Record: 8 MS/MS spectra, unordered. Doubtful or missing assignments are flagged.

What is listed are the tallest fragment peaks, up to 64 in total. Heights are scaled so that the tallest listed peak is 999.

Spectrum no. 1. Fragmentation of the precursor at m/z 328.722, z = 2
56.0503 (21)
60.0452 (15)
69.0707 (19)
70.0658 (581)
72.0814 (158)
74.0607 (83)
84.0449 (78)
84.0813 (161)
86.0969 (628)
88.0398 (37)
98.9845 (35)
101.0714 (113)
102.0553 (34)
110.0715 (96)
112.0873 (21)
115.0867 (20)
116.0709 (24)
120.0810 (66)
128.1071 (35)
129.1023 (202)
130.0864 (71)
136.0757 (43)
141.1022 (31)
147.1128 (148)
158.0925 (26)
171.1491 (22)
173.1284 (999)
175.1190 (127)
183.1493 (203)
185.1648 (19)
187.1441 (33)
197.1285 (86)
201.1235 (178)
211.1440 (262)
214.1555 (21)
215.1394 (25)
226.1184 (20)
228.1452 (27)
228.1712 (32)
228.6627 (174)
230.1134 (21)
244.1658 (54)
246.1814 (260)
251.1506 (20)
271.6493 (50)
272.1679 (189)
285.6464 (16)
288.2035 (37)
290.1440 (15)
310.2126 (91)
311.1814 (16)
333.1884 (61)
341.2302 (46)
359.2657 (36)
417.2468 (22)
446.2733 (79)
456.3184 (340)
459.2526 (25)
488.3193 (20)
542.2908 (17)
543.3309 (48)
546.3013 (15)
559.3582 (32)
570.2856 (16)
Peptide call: no peptide assigned

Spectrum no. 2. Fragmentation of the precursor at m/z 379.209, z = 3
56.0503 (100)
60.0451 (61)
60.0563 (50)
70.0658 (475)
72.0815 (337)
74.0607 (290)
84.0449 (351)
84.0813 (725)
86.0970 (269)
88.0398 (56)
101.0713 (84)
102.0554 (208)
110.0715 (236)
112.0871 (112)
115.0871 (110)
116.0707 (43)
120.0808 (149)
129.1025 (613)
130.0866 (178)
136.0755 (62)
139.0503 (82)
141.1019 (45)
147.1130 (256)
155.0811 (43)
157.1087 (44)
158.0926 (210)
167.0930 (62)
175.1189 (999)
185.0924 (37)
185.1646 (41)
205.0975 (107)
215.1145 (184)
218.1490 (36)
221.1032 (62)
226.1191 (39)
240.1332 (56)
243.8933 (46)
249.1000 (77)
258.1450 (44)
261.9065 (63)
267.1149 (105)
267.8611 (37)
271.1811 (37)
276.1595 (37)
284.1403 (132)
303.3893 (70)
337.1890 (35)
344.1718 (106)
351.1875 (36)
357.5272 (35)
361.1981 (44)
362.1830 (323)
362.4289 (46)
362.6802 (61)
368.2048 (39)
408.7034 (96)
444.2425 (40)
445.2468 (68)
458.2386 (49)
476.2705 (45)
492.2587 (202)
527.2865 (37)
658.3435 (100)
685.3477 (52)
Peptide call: no peptide assigned

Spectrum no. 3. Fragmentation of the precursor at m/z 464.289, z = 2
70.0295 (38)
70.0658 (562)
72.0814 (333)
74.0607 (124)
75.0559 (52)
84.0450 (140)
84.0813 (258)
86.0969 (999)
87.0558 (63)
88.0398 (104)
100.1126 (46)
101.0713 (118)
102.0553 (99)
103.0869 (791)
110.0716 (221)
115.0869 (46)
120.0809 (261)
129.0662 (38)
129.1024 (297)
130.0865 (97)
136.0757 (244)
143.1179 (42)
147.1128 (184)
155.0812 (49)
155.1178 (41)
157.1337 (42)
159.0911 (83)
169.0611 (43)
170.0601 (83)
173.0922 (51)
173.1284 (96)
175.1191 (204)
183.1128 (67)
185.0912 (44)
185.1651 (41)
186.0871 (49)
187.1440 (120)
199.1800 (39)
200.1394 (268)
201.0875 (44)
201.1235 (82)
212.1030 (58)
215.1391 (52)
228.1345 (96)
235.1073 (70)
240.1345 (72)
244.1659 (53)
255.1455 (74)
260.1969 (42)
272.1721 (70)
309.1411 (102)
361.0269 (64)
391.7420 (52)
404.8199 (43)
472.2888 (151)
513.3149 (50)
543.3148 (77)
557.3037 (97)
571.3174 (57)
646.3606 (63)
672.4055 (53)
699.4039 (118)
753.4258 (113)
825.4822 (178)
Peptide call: unidentified

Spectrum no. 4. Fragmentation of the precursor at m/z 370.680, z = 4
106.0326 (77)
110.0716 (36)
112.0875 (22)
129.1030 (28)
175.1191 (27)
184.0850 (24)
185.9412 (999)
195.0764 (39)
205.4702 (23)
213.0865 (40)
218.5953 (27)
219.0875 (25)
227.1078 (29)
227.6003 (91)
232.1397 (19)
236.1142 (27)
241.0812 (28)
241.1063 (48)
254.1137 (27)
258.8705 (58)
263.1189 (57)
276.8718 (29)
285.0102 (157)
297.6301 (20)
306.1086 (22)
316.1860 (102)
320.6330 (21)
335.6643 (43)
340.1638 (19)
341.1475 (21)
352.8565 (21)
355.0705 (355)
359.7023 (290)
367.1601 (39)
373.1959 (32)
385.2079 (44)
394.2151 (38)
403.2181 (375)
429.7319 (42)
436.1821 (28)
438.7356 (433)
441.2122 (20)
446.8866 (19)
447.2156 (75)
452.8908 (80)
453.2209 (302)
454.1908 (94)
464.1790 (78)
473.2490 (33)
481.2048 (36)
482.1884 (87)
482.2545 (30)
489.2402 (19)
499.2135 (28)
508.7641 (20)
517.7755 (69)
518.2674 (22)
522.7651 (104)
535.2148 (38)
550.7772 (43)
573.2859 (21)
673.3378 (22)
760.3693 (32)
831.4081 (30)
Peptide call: no confident match

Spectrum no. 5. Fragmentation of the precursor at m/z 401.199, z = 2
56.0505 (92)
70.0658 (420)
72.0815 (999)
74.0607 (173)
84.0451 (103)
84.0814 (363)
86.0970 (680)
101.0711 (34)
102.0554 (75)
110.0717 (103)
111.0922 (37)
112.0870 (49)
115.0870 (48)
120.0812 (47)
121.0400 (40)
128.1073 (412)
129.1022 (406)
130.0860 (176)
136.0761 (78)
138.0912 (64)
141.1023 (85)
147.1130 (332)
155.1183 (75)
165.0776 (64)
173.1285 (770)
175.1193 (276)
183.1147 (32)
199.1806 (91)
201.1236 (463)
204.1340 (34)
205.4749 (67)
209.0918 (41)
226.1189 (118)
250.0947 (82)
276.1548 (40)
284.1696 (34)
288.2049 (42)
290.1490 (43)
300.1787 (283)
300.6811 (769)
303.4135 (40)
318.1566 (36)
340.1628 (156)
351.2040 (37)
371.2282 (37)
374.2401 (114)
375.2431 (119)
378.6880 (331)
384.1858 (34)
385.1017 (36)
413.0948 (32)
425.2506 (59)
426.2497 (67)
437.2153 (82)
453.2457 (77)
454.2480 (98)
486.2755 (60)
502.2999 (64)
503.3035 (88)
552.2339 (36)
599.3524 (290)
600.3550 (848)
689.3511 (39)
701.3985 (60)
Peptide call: unassigned

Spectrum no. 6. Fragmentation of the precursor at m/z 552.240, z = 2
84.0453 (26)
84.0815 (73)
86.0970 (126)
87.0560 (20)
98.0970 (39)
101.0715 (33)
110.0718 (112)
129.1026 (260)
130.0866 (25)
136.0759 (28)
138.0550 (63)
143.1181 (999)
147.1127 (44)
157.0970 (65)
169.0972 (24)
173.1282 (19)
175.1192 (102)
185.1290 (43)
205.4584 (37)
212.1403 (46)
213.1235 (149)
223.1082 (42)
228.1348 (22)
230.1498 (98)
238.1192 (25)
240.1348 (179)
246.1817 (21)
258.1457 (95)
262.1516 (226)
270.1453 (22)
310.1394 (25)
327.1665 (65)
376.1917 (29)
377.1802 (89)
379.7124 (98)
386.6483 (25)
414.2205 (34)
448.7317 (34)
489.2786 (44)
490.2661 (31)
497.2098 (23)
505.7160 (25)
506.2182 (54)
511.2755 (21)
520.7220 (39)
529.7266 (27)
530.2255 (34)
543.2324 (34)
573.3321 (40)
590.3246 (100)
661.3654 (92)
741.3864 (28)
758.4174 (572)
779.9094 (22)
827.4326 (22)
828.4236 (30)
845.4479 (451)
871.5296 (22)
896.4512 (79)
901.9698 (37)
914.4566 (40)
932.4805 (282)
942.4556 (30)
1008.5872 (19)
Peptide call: unknown

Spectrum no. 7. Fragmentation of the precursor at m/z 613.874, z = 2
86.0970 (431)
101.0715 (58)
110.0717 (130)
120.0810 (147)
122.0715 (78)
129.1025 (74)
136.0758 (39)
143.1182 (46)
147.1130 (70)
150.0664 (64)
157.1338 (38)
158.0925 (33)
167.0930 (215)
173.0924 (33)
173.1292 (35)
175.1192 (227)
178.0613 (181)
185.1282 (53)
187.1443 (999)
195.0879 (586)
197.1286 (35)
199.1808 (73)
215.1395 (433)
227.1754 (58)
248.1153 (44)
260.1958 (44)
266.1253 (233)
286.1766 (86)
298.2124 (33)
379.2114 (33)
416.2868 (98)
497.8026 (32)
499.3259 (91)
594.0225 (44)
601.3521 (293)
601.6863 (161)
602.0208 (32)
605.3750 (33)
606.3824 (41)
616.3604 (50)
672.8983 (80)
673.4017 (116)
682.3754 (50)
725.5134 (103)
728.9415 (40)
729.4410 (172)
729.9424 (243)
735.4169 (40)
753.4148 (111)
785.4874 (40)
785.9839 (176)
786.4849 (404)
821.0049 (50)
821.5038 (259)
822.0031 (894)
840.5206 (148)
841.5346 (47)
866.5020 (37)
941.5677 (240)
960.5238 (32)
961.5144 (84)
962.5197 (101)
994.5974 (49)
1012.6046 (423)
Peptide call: unidentified

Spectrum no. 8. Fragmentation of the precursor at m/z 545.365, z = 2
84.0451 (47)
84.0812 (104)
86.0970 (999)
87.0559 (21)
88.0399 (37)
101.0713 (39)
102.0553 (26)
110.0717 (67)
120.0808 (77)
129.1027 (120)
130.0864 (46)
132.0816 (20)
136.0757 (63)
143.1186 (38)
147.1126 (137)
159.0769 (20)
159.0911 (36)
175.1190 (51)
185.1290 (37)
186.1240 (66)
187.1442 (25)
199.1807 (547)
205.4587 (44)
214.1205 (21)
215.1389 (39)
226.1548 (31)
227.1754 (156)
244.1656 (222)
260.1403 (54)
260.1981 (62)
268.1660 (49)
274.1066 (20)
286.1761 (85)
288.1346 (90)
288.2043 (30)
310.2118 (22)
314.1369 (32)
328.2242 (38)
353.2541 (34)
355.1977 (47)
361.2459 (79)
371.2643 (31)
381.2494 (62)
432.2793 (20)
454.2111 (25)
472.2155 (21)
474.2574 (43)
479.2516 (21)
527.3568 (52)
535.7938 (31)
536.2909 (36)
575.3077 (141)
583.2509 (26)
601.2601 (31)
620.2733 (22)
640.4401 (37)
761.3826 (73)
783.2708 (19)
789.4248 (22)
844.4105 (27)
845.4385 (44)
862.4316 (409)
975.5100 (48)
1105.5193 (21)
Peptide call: no confident match

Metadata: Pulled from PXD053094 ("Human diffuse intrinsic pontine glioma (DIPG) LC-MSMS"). The specimen is from Homo sapiens. The study examines how H3.3K27M oncohistones drive CREB5/ID1 expression to sustain stem-like states in diffuse intrinsic pontine glioma cells, and how CREB5 cooperates with BRG1. Flag-tag immunoprecipitation coupled with mass spectrometry was used to identify interaction partners of a Flag-tagged bait, compared with an empty-vector control. Sample conditions: material: anti-Flag immunoprecipitate from whole-cell lysate; extract: Flag affinity pull-down, SDS-PAGE gel bands. The enzyme used for digestion was trypsin. MS instrument: Q Exactive HF | fragmentation: HCD.